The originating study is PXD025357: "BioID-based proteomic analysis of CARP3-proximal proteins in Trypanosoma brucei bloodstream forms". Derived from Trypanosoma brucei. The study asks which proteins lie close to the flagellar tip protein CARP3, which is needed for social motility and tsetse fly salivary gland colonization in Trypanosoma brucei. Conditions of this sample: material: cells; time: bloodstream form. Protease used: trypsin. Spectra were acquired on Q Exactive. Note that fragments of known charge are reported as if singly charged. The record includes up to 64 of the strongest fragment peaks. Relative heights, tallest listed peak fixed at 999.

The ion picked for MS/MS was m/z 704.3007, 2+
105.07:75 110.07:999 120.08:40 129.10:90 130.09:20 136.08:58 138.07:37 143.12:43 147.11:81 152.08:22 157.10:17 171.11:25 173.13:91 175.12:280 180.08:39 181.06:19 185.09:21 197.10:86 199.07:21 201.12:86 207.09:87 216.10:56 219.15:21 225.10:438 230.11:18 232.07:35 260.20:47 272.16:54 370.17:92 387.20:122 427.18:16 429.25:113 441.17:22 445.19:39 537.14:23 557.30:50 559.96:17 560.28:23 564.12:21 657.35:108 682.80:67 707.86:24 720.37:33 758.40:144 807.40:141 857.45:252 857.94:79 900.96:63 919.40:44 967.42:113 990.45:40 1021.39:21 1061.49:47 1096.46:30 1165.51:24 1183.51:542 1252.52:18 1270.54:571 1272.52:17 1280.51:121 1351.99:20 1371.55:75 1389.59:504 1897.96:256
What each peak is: y1 175.12, y3 387.20, y5 557.30, y6 720.37, y7 807.40, y8 967.42, y9 1096.46, y10 1183.51, y11 1270.54, b2 225.10, b4 441.17, b9 1021.39, y3-NH3 370.17, y10-H2O 1165.51, y11-H2O 1252.52, b2-H2O 207.09, a2 197.10, internal GL-CO 143.12, internal GL 171.11, imm(H) 110.07, imm(Y) 136.08
Proposed peptides: {"HSSEC[Carbamidomethyl]SYGLPDR": "99%"}
Modifications: carbamidomethylation on C5
Monoisotopic mass: 1406.5885 Da
Precursor error: -1.2 ppm
Intensity explained: 56%
Bonds covered: 9 of 11
Order not fixed by the main ion series: G8-L9, P10-D11